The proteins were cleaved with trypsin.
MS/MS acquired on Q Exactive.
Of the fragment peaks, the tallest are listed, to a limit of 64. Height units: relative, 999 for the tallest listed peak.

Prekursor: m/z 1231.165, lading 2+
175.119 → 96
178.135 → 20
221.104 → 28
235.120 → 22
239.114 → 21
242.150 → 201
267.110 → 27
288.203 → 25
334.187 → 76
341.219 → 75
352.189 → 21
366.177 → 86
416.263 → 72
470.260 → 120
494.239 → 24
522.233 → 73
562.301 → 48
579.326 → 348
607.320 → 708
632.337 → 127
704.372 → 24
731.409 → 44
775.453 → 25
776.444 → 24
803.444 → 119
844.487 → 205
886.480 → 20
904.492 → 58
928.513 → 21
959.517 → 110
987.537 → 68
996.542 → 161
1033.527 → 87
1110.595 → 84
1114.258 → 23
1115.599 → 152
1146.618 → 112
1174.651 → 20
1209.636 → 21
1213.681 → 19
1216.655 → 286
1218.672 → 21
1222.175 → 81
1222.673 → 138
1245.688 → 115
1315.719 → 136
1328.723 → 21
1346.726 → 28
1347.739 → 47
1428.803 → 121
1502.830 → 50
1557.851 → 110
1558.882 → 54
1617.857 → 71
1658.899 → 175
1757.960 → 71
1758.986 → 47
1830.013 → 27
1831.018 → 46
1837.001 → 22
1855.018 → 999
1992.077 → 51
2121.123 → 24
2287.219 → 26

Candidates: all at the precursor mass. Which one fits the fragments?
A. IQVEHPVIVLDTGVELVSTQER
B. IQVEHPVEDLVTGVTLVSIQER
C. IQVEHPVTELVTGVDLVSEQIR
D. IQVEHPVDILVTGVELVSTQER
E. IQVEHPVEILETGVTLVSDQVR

Result: C, IQVEHPVTELVTGVDLVSEQIR. How many b and y ions does each candidate match? 15 for A, 20 for B, 34 for C, 15 for D and 17 for E.

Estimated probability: 99%
Interpreted peaks: 175.119 y1 +R; 288.203 y2 +I; 416.263 y3 +Q; 632.337 y5 +SE; 731.409 y6 +V; 844.487 y7 +L; 959.517 y8 +D; 1115.599 y10 +GV; 1216.655 y11 +T; 1315.719 y12 +V; 1428.803 y13 +L; 1557.851 y14 +E; 1658.899 y15 +T; 1757.960 y16 +V; 1855.018 y17 +P; 1992.077 y18 +H; 996.542 y18++; 2121.123 y19 +E; 1110.595 y20++ +V; 242.150 b2 +IQ; 341.219 b3 +V; 470.260 b4 +E; 607.320 b5 +H; 704.372 b6 +P; 803.444 b7 +V; 904.492 b8 +T; 1033.527 b9 +E; 1146.618 b10 +L; 1245.688 b11 +V; 1346.726 b12 +T; 1502.830 b14 +GV; 1617.857 b15 +D; 1830.013 b17 +LV; 2287.219 b21; 1837.001 y17-H2O; 987.537 y18-H2O++; 886.480 b8-H2O; 1328.723 b12-H2O; 579.326 a5; 1222.175 precursor-H2O++; 1222.673 precursor-NH3++; 235.120 int(HP); 239.114 int(EH-CO); 267.110 int(EH); 334.187 int(HPV); 366.177 int(VEH); 494.239 int(QVEH); 1831.018 b17 iso1